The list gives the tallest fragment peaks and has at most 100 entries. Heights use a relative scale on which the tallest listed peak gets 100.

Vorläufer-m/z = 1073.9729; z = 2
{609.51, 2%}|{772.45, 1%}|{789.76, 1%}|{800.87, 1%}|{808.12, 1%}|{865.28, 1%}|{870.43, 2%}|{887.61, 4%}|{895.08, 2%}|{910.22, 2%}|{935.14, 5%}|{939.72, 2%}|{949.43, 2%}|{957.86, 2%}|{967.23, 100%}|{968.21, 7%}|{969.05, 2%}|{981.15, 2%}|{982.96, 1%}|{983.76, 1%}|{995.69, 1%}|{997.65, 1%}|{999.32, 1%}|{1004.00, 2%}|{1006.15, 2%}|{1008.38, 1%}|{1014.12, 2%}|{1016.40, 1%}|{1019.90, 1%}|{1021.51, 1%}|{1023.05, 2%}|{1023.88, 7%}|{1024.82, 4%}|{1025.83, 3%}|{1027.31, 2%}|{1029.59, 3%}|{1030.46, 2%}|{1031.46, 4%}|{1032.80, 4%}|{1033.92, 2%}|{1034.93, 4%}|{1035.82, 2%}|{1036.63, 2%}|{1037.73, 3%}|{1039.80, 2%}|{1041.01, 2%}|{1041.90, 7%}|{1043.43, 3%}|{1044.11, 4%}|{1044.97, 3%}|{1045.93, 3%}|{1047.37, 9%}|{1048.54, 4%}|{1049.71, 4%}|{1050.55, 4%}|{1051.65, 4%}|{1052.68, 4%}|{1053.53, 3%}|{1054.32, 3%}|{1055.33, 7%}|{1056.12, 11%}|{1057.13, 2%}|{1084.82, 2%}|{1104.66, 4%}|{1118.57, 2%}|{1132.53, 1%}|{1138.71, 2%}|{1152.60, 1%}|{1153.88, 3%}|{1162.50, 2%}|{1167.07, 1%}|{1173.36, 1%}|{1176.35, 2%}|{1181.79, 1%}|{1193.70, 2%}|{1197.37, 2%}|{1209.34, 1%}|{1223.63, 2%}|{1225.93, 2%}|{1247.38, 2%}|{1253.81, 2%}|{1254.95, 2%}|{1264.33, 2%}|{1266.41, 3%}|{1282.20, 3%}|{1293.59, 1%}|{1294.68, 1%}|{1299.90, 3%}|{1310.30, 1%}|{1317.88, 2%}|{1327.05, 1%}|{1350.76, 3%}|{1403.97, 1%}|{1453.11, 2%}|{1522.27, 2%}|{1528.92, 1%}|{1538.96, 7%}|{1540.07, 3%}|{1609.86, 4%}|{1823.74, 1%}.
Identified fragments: y9 (1023.88); y11 (1253.81); y14 (1538.96); y15 (1609.86); y18^2 (967.23); b12-H2O (1193.70); y9 13C (1024.82); y11 13C (1254.95); y14 13C (1540.07)
Possible identities: {"DVPPEAPTSDDSPVM[Oxidation]TEDTK": "80%", "another sequence or form": "20%"}

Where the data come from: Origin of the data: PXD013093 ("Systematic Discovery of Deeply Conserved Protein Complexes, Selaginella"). Organism of origin: Selaginella moellendorffii. Proteolytic enzyme: trypsin. The instrument was Orbitrap Fusion Lumos. Fragments were measured at unit resolution, so match them within 0.5 m/z.